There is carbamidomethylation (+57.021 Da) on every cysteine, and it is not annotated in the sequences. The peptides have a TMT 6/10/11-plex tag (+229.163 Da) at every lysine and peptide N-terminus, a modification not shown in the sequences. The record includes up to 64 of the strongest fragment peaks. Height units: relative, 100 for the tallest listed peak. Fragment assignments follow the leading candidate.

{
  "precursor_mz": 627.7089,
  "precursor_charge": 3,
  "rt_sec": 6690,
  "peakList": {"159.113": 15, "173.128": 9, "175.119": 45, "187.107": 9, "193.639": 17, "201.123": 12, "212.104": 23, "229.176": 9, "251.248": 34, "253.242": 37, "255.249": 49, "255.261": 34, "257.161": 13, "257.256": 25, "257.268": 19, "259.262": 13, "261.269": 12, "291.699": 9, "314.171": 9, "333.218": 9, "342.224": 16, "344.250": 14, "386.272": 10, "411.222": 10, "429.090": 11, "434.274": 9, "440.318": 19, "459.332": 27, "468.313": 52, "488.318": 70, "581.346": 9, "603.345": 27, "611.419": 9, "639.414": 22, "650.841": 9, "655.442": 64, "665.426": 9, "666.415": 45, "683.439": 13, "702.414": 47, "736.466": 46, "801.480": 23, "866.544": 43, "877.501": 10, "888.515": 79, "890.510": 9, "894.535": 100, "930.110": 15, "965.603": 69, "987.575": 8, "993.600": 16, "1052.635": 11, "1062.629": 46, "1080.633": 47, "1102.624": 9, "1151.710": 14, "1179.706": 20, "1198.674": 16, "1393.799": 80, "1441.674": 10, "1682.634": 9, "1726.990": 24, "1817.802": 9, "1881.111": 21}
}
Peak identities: 159.113 is int(VS-CO) | 173.128 is int(TV-CO) | 175.119 is y1 | 187.107 is int(VS) | 193.639 is b1(2+) | 201.123 is int(TV) | 212.104 is int(PN) | 257.161 is y2-NH3 | 291.699 is b3(2+) | 314.171 is int(VVD) | 333.218 is b4-H2O(2+) | 342.224 is b4(2+) | 386.272 is b1 | 468.313 is b2-NH3 | 488.318 is y4 | 581.346 is b9-H2O(2+) | 603.345 is y5 | 655.442 is a4 | 665.426 is b4-H2O | 666.415 is b4-NH3 | 683.439 is b4 | 702.414 is y6 | 801.480 is y7 | 866.544 is a6 | 877.501 is b6-NH3 | 888.515 is y8 | 894.535 is b6 | 965.603 is a7 | 987.575 is y9 | 993.600 is b7 | 1052.635 is a8 | 1062.629 is b8-H2O | 1080.633 is b8 | 1151.710 is a9 | 1179.706 is b9 | 1198.674 is y11 | 1393.799 is b11 | 1881.111 is parent
Match: RVPTPNVSVVDLTVR - 99%
Chemical formula: C80[13C]4H146N23[15N]O24
Monoisotopic mass: 1880.1046 Da
Matched intensity: 70%
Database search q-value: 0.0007
Neutral mass: 1880.105 Da

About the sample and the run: The material is from Cyprinodon variegatus. Experimental condition: run type: fraction series; material: liver; sex: male; TMT mix: 5 ethinyl estradiol 100 ng/L pools and 5 solvent control (DMSO) pools; time: 7 days exposure. The protease here was trypsin. The mass spectrometer was LTQ Orbitrap Elite.